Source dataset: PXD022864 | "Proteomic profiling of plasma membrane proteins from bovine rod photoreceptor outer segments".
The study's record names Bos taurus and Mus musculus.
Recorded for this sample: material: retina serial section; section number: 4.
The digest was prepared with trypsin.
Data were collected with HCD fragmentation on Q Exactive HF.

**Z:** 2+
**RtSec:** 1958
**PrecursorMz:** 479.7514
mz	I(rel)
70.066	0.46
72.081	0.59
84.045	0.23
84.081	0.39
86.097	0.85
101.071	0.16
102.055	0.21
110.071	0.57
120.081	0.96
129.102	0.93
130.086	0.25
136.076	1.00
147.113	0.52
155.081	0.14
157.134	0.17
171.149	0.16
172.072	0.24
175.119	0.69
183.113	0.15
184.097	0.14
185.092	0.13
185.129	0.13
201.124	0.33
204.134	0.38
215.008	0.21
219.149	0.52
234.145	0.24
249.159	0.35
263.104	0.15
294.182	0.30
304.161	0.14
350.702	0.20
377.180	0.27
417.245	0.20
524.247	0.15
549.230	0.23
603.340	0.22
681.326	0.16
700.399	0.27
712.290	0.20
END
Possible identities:
* GNSPSVLER	high
Calculated mass: 957.4880 Da
Precursor mass error: +0.3 ppm
Matched intensity: 33%
Bonds covered: 6 of 8
Species: Mus musculus
Observed mass: 957.488 Da
Peak assignments:
70.066 immonium P
72.081 immonium V
84.045 immonium E-H2O
86.097 immonium L/I
102.055 immonium E
172.072 b2
175.119 y1
304.161 y2
350.702 y6(2+)
417.245 y3
524.247 b6-H2O
603.340 y5
700.399 y6